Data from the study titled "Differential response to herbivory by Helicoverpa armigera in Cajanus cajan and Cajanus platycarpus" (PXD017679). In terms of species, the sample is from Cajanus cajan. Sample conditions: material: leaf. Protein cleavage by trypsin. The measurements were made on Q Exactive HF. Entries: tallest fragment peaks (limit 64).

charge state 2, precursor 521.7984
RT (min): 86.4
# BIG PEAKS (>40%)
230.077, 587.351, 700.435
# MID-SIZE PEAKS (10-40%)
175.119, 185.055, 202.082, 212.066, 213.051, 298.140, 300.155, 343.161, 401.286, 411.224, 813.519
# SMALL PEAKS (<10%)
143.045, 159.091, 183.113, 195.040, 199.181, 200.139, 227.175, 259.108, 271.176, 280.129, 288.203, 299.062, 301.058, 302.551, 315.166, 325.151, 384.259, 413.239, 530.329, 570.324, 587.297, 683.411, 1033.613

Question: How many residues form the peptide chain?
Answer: Residue count: 9.

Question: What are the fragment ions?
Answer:
* 175.119 = y1 +R
* 288.203 = y2 +I
* 401.286 = y3 +I
* 530.329 = y4 +E
* 587.351 = y5 +G
* 700.435 = y6 +I
* 813.519 = y7 +L
* 230.077 = b2 +DN
* 343.161 = b3 +L
* 271.176 = y2-NH3
* 384.259 = y3-NH3
* 570.324 = y5-NH3
* 683.411 = y6-NH3
* 212.066 = b2-H2O
* 213.051 = b2-NH3
* 325.151 = b3-H2O
* 202.082 = a2
* 315.166 = a3
* 199.181 = internal LI-CO
* 227.175 = internal LI
* 300.155 = internal IGE
* 413.239 = internal LIGE

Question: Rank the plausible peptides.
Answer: DNLIGEIIR
Reliability: confident, 99%

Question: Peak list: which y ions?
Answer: y1, y2, y3, y4, y5, y6 and y7.

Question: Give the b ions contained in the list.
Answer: b2 and b3.